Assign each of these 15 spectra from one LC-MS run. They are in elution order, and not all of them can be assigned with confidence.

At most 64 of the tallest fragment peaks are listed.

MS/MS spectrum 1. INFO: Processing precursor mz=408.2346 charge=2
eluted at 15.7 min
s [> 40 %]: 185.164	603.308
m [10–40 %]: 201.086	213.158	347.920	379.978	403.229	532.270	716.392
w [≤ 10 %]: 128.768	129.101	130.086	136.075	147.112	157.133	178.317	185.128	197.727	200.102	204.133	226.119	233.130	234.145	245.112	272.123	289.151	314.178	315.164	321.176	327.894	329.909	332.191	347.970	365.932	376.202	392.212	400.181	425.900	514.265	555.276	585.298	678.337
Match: VLAEAQGK
Conf.: 99%
Fragment ions: 603.31 y6; 185.16 a2; 716.39 y7; 213.16 b2; 403.23 y4; 532.27 y5; 201.09 internal AE; 204.13 y2; 315.16 y3-NH3; 332.19 y3; 400.18 internal AEAQ; 129.10 y1-H2O; 200.10 internal AQ; 147.11 y1; 272.12 internal AEA; 514.27 y5-H2O; 185.13 internal LA; 585.30 y6-H2O; 130.09 y1-NH3; 157.13 internal LA-CO

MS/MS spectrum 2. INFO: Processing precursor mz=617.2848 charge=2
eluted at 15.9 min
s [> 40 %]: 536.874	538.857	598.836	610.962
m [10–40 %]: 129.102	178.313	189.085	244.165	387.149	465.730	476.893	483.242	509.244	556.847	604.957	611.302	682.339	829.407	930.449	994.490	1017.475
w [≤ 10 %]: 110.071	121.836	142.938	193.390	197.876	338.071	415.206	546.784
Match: DTSTFAQGHNR
Conf.: 95%
Fragment ions: 682.34 y6; 829.41 y7; 611.30 y5; 483.24 y4; 509.24 y9++; 465.73 y8++; 387.15 b4-H2O; 1017.48 y9; 189.09 a2; 930.45 y8; 415.21 y7++; 110.07 imm. H

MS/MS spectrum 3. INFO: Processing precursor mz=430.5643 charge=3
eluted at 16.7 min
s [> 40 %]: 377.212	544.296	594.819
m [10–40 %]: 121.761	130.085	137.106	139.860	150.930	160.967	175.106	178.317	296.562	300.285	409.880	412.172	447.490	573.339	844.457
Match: TTSRPSSPVTTR
Conf.: 90%
Fragment ions: 544.30 y10++; 594.82 y11++; 377.21 y3; 175.11 a2; 844.46 y8; 573.34 y5

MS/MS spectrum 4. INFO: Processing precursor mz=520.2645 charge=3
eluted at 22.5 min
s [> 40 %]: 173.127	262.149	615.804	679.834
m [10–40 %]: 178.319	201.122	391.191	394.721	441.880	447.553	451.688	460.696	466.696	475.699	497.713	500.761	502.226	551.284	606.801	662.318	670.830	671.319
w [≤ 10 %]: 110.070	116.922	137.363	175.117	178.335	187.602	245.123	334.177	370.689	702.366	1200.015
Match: SLQETPDTTRAPSR
Conf.: 99%
Fragment ions: 679.83 y12++; 615.80 y11++; 173.13 a2; 262.15 y2; 500.76 y9++; 551.28 y10++; 671.32 y12-NH3++; 201.12 b2; 670.83 y12-H2O++; 606.80 y11-H2O++; 394.72 y7++; 175.12 y1; 245.12 y2-NH3

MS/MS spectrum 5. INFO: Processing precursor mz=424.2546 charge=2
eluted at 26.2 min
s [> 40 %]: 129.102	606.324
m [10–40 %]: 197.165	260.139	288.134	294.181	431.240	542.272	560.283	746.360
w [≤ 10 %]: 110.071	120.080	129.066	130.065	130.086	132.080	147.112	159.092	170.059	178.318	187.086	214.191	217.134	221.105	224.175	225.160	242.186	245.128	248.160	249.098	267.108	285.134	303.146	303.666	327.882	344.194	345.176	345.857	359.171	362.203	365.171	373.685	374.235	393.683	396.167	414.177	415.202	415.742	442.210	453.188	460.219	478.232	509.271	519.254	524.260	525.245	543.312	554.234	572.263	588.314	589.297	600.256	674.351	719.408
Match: KIPFNTK
Conf.: 98%
Fragment ions: 606.32 y5; 129.10 y1-H2O; 303.67 y5++; 362.20 y3; 359.17 internal PFN; 719.41 y6; 242.19 b2; 147.11 y1; 588.31 y5-H2O; 509.27 y4; 460.22 internal PFNT; 224.18 b2-H2O; 225.16 b2-NH3; 130.09 y1-NH3; 415.74 p-NH3++; 589.30 y5-NH3; 345.18 y3-NH3; 214.19 a2; 248.16 y2; 120.08 imm. F; 344.19 y3-H2O

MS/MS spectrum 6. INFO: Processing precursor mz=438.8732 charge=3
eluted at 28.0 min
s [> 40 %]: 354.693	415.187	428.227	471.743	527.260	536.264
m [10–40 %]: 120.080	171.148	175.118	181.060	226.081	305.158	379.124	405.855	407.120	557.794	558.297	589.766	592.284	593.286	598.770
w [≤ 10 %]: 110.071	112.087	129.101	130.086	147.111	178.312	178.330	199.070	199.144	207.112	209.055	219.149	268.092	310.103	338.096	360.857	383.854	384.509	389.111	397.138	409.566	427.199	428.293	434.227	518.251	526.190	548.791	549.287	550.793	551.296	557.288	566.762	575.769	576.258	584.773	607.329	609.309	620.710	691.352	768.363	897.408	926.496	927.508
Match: ENESFVYRDR
Conf.: 99%
Fragment ions: 428.23 y6++; 471.74 y7++; 354.69 y5++; 536.26 y8++; 527.26 y8-H2O++; 305.16 y4++; 175.12 y1; 593.29 y9++; 592.28 y4-NH3; 226.08 b2-H2O; 120.08 imm. F; 691.35 y5-NH3; 584.77 y9-NH3++; 112.09 imm. R-NH3; 609.31 y4

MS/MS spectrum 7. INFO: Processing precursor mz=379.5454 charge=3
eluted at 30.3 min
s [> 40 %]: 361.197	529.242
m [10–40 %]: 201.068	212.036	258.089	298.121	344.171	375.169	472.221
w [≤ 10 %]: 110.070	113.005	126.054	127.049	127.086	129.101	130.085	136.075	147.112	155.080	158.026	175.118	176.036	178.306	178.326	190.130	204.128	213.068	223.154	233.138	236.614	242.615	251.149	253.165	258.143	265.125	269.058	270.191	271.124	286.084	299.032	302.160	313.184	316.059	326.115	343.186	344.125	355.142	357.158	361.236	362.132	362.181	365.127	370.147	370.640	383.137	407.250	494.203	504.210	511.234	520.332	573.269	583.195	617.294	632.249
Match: LRHILC(nem)EK
Conf.: 65%
Fragment ions: 129.10 y1-H2O; 147.11 y1; 407.25 b3; 130.09 y1-NH3; 110.07 imm. H; 127.09 b2-NH3++; 617.29 y4; 504.21 y3; 520.33 b4; 270.19 b2; 253.17 b2-NH3; 204.13 b3++; 258.14 y2-H2O

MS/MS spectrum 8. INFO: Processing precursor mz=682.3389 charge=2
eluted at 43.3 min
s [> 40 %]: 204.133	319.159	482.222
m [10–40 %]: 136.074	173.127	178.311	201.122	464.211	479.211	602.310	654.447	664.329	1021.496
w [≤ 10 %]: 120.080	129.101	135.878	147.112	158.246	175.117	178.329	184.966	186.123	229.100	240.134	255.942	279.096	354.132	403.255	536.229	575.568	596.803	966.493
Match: no peptide assigned

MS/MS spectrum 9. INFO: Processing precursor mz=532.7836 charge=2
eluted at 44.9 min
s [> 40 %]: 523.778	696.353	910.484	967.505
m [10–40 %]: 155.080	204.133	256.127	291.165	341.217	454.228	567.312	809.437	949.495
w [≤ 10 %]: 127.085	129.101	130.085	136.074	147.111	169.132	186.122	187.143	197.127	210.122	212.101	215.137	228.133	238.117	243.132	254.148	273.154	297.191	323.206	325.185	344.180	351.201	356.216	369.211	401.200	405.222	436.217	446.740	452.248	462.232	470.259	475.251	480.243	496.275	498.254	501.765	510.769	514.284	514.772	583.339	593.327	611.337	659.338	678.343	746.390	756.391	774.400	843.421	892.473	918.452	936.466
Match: TLIEGPYGSK
Conf.: 45%
Fragment ions: 523.78 p-H2O++; 291.17 y3; 454.23 y4; 129.10 y1-H2O; 611.34 b6; 147.11 y1; 187.14 a2; 593.33 b6-H2O; 197.13 b2-H2O; 136.07 imm. Y; 130.09 y1-NH3; 774.40 b7; 215.14 b2; 756.39 b7-H2O; 583.34 a6; 273.15 y3-H2O; 436.22 y4-H2O; 356.22 internal LIE; 918.45 b9; 514.28 b5; 496.28 b5-H2O

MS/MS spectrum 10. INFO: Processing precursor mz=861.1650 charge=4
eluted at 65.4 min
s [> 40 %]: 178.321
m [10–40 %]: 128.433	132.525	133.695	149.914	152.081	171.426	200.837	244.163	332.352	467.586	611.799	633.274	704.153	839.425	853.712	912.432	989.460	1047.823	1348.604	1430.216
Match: no reliable match

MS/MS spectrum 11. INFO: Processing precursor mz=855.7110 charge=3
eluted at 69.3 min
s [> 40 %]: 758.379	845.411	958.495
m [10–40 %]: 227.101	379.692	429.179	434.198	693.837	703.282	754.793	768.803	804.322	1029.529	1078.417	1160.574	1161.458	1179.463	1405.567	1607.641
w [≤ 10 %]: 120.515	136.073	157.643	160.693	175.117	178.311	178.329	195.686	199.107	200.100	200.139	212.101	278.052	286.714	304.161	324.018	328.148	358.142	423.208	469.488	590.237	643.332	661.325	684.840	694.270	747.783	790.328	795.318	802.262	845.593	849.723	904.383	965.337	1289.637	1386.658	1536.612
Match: unassigned

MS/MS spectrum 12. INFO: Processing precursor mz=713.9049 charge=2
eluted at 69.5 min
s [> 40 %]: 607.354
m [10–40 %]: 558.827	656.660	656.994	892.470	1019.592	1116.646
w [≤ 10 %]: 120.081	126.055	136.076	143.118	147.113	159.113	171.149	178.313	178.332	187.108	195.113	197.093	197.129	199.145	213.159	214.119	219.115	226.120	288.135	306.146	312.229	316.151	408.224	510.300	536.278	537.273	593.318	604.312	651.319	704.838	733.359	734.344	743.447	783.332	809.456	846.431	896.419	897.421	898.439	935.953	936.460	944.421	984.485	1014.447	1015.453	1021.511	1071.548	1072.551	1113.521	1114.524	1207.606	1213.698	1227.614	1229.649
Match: VNPPPIGSIITYR
Conf.: 80%
Fragment ions: 607.35 y11++; 558.83 y10++; 1019.59 y9; 1116.65 y10; 1213.70 y11; 214.12 b2; 510.30 y9++; 809.46 y7; 408.22 b4; 195.11 internal PP; 136.08 imm. Y; 197.09 b2-NH3

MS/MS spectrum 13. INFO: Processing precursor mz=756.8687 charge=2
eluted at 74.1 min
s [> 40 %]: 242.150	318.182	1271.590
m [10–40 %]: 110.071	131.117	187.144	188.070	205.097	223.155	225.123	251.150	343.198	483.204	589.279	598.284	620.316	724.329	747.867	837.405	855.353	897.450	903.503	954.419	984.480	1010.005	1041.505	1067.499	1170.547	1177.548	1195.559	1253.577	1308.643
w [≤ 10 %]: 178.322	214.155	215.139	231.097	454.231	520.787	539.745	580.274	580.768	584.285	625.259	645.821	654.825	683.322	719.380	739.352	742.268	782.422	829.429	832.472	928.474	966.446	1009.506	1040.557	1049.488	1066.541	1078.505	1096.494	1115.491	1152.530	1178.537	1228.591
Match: unassigned

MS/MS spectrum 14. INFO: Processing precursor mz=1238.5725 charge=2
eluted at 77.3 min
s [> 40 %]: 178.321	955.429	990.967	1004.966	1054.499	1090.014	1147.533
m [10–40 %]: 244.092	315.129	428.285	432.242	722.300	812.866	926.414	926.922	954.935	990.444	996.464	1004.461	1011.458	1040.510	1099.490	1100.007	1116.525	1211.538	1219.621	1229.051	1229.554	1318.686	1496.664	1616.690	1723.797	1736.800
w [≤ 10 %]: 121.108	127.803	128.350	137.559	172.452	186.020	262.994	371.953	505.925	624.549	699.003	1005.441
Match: unassigned

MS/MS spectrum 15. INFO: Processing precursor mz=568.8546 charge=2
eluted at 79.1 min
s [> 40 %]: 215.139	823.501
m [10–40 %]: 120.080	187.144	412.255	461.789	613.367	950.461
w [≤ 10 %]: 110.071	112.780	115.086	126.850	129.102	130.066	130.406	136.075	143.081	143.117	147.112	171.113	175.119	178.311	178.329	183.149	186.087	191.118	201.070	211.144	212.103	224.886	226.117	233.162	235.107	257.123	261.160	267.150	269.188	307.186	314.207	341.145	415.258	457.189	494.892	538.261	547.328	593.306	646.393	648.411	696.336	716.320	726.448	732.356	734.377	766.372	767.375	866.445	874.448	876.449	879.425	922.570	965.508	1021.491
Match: TLVPLPELVR
Conf.: 75%
Fragment ions: 823.50 y7; 215.14 b2; 187.14 a2; 613.37 y5; 412.26 y7++; 461.79 y8++; 922.57 y8; 314.21 b3; 183.15 internal PL-CO; 211.14 internal PL; 307.19 y5++; 726.45 y6; 175.12 y1

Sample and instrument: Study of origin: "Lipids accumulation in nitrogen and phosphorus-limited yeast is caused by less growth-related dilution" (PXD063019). Organisms in this study: Yarrowia lipolytica and Rhodotorula toruloides. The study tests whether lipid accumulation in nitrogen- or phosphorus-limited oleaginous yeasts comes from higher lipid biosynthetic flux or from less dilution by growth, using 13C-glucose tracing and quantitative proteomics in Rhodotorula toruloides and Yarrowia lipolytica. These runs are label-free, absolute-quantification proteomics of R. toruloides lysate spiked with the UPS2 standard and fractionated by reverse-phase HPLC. The sample: strain: IFO0880; material: cells; method: label-free data-dependent acquisition, Orbitrap Fusion Lumos. Proteins were proteolysed with trypsin. Fragmented using HCD.